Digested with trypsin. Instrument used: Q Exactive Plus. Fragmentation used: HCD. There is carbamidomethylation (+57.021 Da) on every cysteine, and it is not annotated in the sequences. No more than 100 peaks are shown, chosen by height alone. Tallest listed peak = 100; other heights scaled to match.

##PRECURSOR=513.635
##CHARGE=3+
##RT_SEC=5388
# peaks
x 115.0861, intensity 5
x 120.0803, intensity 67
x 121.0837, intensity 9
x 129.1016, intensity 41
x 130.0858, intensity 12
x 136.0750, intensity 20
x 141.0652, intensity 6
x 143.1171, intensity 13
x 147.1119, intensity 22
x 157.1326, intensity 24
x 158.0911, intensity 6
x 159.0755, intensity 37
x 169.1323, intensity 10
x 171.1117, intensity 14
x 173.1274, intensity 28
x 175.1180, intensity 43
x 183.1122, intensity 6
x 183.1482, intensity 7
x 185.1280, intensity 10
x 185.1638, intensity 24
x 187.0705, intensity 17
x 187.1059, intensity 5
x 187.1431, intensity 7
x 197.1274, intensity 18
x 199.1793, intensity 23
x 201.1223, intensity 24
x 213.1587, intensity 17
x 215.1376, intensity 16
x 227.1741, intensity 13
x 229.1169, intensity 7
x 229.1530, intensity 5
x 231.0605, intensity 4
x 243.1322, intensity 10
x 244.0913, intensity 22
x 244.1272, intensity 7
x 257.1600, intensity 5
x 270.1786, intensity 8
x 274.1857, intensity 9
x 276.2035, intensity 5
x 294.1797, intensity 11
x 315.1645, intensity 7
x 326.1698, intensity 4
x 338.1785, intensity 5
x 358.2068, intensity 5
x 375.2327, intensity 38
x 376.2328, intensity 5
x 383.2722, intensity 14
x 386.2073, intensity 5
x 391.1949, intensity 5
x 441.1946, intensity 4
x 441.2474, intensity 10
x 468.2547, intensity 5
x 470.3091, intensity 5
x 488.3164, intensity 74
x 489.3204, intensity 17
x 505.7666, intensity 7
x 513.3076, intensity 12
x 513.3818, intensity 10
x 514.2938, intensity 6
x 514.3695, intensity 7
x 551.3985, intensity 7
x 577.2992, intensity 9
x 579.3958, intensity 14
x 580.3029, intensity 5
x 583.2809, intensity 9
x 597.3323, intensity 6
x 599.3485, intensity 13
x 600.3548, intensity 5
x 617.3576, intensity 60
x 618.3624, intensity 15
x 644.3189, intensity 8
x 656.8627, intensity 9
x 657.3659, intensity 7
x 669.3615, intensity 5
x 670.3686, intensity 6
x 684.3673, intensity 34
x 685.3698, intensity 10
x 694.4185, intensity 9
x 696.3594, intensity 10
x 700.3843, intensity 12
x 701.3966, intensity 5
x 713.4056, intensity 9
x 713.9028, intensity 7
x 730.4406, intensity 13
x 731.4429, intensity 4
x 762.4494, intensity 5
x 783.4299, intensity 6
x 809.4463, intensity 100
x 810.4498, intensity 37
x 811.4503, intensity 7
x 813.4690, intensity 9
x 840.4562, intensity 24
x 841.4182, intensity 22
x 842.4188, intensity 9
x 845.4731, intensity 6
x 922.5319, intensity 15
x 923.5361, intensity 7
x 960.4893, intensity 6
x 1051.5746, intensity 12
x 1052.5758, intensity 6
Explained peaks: 175.1180 y1 +R, 274.1857 y2 +V, 375.2327 y3 +T, 488.3164 y4 +L, 617.3576 y5 +E, 730.4406 y6 +L, 845.4731 y7 +D, 960.4893 y8 +D, 386.2073 y10³⁺ +PV, 656.8627 y11²⁺ +R, 713.4056 y12²⁺ +L, 227.1741 b2 +LL, 383.2722 b3 +R, 579.3958 b5 +PV, 694.4185 b6 +D, 809.4463 b7 +D, 922.5319 b8 +L, 1051.5746 b9 +E, 158.0911 y1-NH3, 257.1600 y2-NH3, 358.2068 y3-NH3, 470.3091 y4-H2O, 599.3485 y5-H2O, 199.1793 a2, 551.3985 a5, 468.2547 internal RPVD, 376.2328 y3 isotope, 489.3204 y4 isotope, 600.3548 y5-H2O isotope, 618.3624 y5 isotope, 657.3659 y11²⁺ isotope, 713.9028 y12²⁺ isotope, 731.4429 y6 isotope, 810.4498 b7 isotope, 811.4503 b7 2nd isotope, 923.5361 b8 isotope, 1052.5758 b9 isotope
Top candidate: LLRPVDDLELTVR (0.99)
Elemental formula: C68H119N19O21
Calculated monoisotopic mass: 1537.8828 Da
Share of listed intensity explained: 44%
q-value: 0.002
Stretches of unproven order: P4-V5